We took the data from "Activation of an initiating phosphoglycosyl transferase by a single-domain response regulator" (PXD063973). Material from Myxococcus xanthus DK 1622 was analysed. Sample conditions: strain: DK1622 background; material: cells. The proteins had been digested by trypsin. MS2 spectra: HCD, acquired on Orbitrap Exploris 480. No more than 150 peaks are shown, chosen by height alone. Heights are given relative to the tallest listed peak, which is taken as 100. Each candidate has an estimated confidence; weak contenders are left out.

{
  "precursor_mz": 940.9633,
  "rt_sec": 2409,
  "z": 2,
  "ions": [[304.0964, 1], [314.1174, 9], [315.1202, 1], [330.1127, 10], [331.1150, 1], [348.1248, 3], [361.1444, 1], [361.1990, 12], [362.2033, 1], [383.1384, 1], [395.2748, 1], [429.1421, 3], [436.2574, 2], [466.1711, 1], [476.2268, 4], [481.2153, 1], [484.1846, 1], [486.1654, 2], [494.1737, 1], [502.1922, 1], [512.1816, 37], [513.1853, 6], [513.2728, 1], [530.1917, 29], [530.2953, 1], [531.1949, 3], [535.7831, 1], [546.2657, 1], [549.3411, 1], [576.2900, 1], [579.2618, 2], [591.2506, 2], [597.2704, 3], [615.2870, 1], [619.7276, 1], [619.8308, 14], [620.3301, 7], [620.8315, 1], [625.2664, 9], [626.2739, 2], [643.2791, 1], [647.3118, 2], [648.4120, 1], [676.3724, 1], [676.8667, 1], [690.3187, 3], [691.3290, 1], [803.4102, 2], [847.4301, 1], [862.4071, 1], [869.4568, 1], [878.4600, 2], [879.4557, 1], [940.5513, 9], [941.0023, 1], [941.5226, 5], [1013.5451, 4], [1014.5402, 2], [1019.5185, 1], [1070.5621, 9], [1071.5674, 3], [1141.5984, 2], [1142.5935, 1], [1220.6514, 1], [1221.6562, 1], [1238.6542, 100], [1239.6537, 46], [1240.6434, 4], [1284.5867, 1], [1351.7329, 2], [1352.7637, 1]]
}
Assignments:
361.1990,y2
476.2268,y3
591.2506,y4
690.3187,y5
803.4102,y6
1013.5451,y8
1070.5621,y9
535.7831,y9++
1141.5984,y10
1238.6542,y11
619.8308,y11++
1351.7329,y12
676.3724,y12++
314.1174,b3
429.1421,b4
530.1917,b5
643.2791,b6
1220.6514,y11-H2O
512.1816,b5-H2O
625.2664,b6-H2O
330.1127,int(MDT-H2O)
348.1248,int(MDT)
436.2574,int(PAGPI)
549.3411,int(PAGPII)
315.1202,b3 iso1
331.1150,int(MDT-H2O) iso1
362.2033,y2 iso1
513.1853,b5-H2O iso1
531.1949,b5 iso1
620.3301,y11++ iso1
620.8315,y11++ iso2
626.2739,b6-H2O iso1
1014.5402,y8 iso1
1071.5674,y9 iso1
1142.5935,y10 iso1
1221.6562,y11-H2O iso1
1239.6537,y11 iso1
Proposed peptides:
1. (pyro)-QAMDTIPAGPIIVDDWR [0.99]
Precursor mass error: -0.9 ppm | Intensity explained: 86% | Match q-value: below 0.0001 | Source protein: NADH-quinone oxidoreductase subunit D (nuoD, Q1D8S7) | Position in protein: 298-314 | Taxon: Myxococcus xanthus | Neutral mass: 1879.912 Da | Residues whose order the peaks leave open: Q1-M3, P10-I11, W16-R17